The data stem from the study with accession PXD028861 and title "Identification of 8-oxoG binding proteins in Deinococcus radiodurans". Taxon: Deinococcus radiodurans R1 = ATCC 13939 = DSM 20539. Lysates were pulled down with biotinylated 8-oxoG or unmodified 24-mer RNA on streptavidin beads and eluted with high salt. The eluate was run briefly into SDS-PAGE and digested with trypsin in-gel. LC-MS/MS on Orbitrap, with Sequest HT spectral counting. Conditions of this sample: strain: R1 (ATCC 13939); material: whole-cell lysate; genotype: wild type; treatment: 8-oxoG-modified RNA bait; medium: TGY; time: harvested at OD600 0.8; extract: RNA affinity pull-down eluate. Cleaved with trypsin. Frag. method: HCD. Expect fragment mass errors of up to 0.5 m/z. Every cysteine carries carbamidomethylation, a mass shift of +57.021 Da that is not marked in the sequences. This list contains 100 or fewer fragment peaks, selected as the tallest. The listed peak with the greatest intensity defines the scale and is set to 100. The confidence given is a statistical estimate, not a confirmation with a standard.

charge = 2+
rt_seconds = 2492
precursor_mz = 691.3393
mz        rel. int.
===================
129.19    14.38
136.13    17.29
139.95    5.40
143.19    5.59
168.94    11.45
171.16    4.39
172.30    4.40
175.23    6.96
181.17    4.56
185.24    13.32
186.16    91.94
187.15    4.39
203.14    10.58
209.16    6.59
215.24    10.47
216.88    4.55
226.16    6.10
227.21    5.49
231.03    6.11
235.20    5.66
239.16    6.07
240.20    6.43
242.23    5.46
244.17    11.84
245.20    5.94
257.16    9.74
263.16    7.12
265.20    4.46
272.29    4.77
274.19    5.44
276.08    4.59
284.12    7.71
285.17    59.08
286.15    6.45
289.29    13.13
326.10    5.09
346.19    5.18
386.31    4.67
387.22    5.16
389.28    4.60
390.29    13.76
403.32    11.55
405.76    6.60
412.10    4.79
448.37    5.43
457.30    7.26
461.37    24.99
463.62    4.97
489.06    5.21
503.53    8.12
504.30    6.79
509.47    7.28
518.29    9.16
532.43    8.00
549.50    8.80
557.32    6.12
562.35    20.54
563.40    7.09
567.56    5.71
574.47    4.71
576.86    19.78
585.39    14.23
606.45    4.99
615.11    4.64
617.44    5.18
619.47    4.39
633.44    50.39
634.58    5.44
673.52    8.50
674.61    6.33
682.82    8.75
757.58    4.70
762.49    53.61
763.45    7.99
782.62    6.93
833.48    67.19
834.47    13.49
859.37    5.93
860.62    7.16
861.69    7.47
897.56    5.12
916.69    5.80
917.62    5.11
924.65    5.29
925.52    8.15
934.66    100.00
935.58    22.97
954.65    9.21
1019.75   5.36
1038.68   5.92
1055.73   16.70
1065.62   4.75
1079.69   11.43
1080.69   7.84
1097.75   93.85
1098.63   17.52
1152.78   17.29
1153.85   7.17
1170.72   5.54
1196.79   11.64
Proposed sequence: ANVYTAEATATGGR
Estimated confidence: almost certain, 99%
Formula: C57H92N18O22; Share of listed intensity explained: 60%; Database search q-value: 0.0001; Protein match: Organic hydroperoxide resistance protein (DR_1857, Q9RTA8); Position in protein: 2-15; Organism: Deinococcus radiodurans; Measured neutral mass: 1380.664 Da
Peak annotations:
Imm-Y 136.13
y1 175.23
b2 186.16
y2-NH3 215.24
a3 257.16
y3-NH3 272.29
b3 285.17
y3 289.29
y4 390.29
b4 448.37
y5 461.37
b5-NH3 532.43
b5 or y11 2+ 549.50
y6 562.35
y6 isotope 563.40
y7 633.44
y7 isotope 634.58
y8 762.49
y8 isotope 763.45
y9 833.48
y9 isotope 834.47
y10 934.66
y10 isotope 935.58
a11 1065.62
y11-H2O 1079.69
y11 1097.75
y11 isotope 1098.63
y12 1196.79